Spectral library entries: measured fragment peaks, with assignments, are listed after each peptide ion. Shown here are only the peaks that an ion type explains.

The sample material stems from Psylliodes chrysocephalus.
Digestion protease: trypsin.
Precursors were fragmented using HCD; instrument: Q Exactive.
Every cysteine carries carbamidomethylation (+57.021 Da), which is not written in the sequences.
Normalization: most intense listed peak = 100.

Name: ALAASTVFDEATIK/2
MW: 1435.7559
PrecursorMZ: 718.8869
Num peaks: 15
120.0810 67 imm F
129.1024 34 y1-H2O
147.1129 29 y1
157.1335 83 a2
185.1284 100 b2
256.1650 91 b3
327.2010 30 b4
561.3254 18 y5
676.3536 25 y6
823.4193 72 y7
922.4873 34 y8
1023.5372 30 y9
1110.5679 53 y10
1181.6160 36 y11
1252.6437 32 y12
Chance of being right: 99%

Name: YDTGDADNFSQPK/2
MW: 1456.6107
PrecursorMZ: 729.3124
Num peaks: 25
129.1026 20 y1-H2O
136.0758 100 imm Y
147.1124 8 y1
159.0760 10 int. TG
217.0816 9 int. DT
226.1547 22 y2-H2O
244.1655 90 y2
251.1027 43 a2
256.0917 8 int. DTG-H2O
274.1028 25 int. DTG
279.0977 86 b2
355.1981 11 y3-NH3
372.2234 7 y3
380.1441 9 b3
459.2559 25 y4
534.1860 4 b5-H2O
581.2610 9 y11-H2O^2
606.3275 15 y5
638.7757 8 y12-H2O^2
835.3975 31 y7
906.4373 35 y8
1021.4573 24 y9
1078.4786 46 y10
1179.5278 36 y11
1294.5476 15 y12
Chance of being right: 99%